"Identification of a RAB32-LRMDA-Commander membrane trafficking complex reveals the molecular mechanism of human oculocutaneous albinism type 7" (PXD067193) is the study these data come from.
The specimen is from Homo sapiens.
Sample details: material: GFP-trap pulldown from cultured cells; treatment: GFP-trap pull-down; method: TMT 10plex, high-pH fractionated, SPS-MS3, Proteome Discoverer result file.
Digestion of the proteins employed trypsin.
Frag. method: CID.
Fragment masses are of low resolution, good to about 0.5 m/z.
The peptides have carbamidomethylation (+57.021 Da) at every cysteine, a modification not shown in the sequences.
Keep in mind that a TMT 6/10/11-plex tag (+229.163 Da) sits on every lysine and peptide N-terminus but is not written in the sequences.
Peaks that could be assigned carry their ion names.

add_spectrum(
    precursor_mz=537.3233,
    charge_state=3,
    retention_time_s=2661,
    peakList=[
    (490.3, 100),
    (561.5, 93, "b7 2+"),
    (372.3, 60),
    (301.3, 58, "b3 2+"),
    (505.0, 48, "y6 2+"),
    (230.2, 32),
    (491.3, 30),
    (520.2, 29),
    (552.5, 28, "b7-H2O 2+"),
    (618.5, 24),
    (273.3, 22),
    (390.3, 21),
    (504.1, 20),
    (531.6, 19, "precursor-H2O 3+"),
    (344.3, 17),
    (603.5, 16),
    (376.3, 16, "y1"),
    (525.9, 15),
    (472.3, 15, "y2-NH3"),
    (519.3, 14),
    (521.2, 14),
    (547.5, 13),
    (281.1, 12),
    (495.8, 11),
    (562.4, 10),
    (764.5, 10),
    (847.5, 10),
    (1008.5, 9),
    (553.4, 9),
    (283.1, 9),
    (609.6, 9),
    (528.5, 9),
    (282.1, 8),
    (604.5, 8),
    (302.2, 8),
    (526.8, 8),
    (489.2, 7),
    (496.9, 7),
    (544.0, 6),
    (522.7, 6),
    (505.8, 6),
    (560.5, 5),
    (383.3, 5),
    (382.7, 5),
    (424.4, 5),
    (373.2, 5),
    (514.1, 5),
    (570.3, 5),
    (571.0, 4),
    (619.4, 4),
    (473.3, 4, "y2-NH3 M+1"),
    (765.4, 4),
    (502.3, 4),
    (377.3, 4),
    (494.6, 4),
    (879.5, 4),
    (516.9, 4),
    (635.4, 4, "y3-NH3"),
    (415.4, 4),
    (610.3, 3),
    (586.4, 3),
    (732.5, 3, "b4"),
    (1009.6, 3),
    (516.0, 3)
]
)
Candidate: FSHMLLYLK
Confidence: highly likely
Formula: C72[13C]8H126N14[15N]2O16S | Error: +0.8 ppm | Explained intensity: 30% | Precursor neutral mass: 1608.948 Da